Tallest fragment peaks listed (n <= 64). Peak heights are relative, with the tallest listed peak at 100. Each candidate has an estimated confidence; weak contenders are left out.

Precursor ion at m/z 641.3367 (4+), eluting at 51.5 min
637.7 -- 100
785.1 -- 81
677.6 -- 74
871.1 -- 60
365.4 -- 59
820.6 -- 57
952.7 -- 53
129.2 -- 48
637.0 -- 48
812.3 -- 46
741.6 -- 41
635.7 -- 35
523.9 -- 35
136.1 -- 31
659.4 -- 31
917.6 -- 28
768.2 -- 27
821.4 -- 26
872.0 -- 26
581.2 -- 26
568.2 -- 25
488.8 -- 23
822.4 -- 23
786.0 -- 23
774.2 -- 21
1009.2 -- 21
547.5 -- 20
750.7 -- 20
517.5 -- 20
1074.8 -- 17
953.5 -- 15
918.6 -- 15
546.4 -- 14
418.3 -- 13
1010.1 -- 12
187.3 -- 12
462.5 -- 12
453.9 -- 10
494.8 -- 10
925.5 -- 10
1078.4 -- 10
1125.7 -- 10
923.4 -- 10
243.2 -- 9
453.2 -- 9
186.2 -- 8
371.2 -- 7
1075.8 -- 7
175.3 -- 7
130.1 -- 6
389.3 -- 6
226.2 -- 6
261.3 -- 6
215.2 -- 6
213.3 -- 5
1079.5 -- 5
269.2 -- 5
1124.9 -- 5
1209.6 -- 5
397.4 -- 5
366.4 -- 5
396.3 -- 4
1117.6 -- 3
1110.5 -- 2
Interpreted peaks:
- y1, 175.3
- y4, 418.3
- y5, 517.5
- y7^2, 365.4
- y12^2, 677.6
- y13^2, 741.6
- y13^3, 494.8
- y14^2, 785.1
- y14^3, 523.9
- y15^2, 820.6
- y15^3, 547.5
- y16^2, 871.1
- y16^3, 581.2
- y17^2, 952.7
- y17^3, 635.7
- y18^2, 1009.2
- y19^2, 1074.8
- y20^2, 1124.9
- y20^3, 750.7
- y21^3, 774.2
- y22^3, 812.3
- b2, 243.2
- b5, 546.4
- b6, 659.4
- b8, 923.4
- b8^2, 462.5
- b11, 1209.6
- b16^2, 917.6
- y10-18, 1117.6
- b2-17, 226.2
- b4-18, 397.4
- a2, 215.2
- parent-18^4, 637.0
- immonium Y, 136.1
Call: KNATMLYTASQAFLRHPDVAATR (confidence 99%)
Elemental formula: C112H180N34O33S
Bonds covered: 15 of 22
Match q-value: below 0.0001
Protein match: Catenin alpha-2 (Ctnna2, Q61301)

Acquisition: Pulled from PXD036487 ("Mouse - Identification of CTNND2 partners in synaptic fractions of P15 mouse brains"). Sample organism: Mus musculus. The proteins underwent trypsin digestion. The peptide ions were fragmented by HCD; the mass spectrometer was Orbitrap Fusion. MS2 resolution: low (0.5 m/z tolerance).